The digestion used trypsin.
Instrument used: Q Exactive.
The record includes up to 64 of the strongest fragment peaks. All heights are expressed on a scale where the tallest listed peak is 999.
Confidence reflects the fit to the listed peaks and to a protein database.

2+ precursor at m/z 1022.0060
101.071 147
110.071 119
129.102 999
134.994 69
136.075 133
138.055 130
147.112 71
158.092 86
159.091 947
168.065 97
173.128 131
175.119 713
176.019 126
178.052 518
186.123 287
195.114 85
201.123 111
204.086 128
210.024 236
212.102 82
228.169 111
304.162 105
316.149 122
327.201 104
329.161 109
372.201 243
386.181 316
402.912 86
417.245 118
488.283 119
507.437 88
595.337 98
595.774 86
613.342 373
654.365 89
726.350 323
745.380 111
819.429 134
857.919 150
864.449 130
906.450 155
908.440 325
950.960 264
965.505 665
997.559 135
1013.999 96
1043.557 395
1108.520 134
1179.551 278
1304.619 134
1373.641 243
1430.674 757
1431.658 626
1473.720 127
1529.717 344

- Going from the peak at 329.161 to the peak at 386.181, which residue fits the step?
  The distance between the peaks is 57.020, which fits the residue mass of glycine (G), 57.021.

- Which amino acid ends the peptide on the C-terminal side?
  It is arginine (R).

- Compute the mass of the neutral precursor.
  Subtract 1.00728 from the m/z and multiply the result by 2: 2041.997 Da.

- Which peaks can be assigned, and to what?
  175.119 [y1] | 304.162 [y2] | 417.245 [y3] | 488.283 [y4] | 745.380 [y7] | 908.440 [y8] | 1108.520 [y10] | 1179.551 [y11] | 1373.641 [y13] | 1430.674 [y14] | 1529.717 [y15] | 857.919 [y17^2+] | 950.960 [y18^2+] | 329.161 [b3] | 386.181 [b4] | 613.342 [b6] | 864.449 [b9] | 158.092 [y1-NH3] | 595.337 [b6-H2O] | 186.123 [GK internal] | 228.169 [KV internal] | 372.201 [WGK internal] | 110.071 [Imm-H] | 136.075 [Imm-Y] | 159.091 [Imm-W]

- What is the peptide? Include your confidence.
  1. AAWGKVGGHAAEYGAEALER (prob. 0.99)

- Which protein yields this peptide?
  Hemoglobin subunit alpha (HBA, P01966, Bos taurus), residues 13 to 32.

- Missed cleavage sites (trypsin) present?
  Total missed: 1 (after K5).

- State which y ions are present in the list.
  y1, y2, y3, y4, y7, y8, y10, y11, y13, y14, y15, y17 and y18.

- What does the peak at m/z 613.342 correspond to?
  m/z 613.342, ion b6, the first 6 residues (AAWGKV), charge 1+.